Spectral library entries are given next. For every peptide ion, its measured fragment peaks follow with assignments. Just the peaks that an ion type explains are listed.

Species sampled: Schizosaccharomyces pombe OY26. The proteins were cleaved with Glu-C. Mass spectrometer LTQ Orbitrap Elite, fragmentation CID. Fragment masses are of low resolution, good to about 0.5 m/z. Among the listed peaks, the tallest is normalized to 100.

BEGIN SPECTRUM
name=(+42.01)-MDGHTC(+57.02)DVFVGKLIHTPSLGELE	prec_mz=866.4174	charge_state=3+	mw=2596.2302
m/z	Abundance [%]	annotation
1169.5	100	b21++
927.7	43	y17++ or b16++
1105.4	40	b9
958.3	39	b8
744.3	32	y7
1160.5	27	b21-NH3++ or b21-H2O++
1076.3	27	b19++
1106.3	22	b9 isotope
1204.5	20	b10
745.4	19	y7 isotope
959.2	18	b8 isotope
1058.3	17	y19++
1095.7	16	b20-H2O++ or y10
1104.5	13	b20++
1205.4	13	b10 isotope
1010.6	12	b18-H2O++
483.1	12	b4
982.4	11	y9
742.8	10	b13-H2O++
585.2	8	b15+++
584.2	8	b5
455.1	8	a4
1261.4	7	b11
940.3	7	b8-H2O
746.9	7	y14++
1019.6	7	b18++
930.3	7	a8
END SPECTRUM
Confidence: 99%

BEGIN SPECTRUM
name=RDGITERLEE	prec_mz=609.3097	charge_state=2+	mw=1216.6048
m/z	Abundance [%]	annotation
946.4	100	y8
546.3	94	y4
672.3	72	b6
272.1	69	b2
543.2	63	b5
811.3	62	b7-NH3
947.4	60	y8 isotope
442.3	50	b4
471.3	39	b8++
924.4	35	b8-NH3
1061.5	26	y9
673.3	25	b6 isotope
255.0	24	b2-NH3
925.4	23	b8-NH3 isotope
259.0	21	y2-H2O
1053.4	18	b9-NH3
END SPECTRUM
Confidence: 99%

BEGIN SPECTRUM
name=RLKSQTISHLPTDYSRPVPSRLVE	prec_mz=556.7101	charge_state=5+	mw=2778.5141
m/z	Abundance [%]	annotation
808.9	100	y14++
526.6	83	b9++
583.0	56	b10++
709.8	52	y12++
END SPECTRUM
Confidence: 99%

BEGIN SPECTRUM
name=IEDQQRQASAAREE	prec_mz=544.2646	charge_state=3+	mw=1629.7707
m/z	Abundance [%]	annotation
695.1	100	y12++
759.6	28	y13++
662.4	15	y6
637.7	13	y11++
573.5	9	y10++
509.3	8	y9++
575.2	7	y5
243.1	7	b2
504.3	6	y4
733.4	5	y7
576.3	3	y5 isotope
358.2	2	b3
433.2	2	y3
734.4	2	y7 isotope
END SPECTRUM
Confidence: 99%